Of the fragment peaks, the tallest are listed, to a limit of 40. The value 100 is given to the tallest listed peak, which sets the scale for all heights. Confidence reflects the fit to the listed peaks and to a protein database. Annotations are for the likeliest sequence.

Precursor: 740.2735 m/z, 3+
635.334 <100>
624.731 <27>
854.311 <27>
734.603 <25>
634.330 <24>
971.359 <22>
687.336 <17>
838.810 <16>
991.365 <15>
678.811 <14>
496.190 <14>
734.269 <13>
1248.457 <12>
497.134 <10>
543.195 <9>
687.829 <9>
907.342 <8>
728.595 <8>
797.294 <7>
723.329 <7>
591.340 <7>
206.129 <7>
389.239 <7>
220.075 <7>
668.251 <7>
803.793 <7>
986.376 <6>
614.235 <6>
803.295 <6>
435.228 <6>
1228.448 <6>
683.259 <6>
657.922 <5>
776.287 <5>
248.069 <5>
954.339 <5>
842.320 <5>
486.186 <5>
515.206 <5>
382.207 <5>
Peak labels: 220.075 a2+ | 248.069 b2+ | 486.186 b9++ | 496.190 y9++ | 515.206 a5+ | 543.195 b5+ | 614.235 b6+ | 624.731 y11++ | 657.922 y18+++ | 668.251 y6+ | 683.259 b12++ | 734.269 prec-H2O+++ | 734.603 prec-NH3+++ | 776.287 b14++ | 797.294 y7+ | 803.295 y14++ | 803.793 y14++ M+1 | 838.810 y15++ | 842.320 b8+ | 854.311 y8+ | 907.342 y16++ | 954.339 b9-NH3+ | 971.359 b9+ | 986.376 y18++ | 991.365 y9+ | 1228.448 b11+ | 1248.457 y11+
Leading candidate: C[Carbamidomethyl]STGHANNEPC[Carbamidomethyl]HGEGSC[Carbamidomethyl]GC[Carbamidomethyl]K (0.99)
Modifications: carbamidomethylation on C1, carbamidomethylation on C11, carbamidomethylation on C17 and carbamidomethylation on C19 | Elemental formula: C82H127N31O34S4 | Theoretical neutral mass: 2217.8045 Da | Precursor mass error: -2.6 ppm | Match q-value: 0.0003 | Observed mass: 2217.799 Da | Specificity: one end was not made by the enzyme

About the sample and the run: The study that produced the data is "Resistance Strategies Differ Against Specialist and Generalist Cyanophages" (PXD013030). Experimental condition: organism: Synechococcus; treatment: cyanophage infection. Digestion enzyme: trypsin. Measured on Q Exactive (HCD).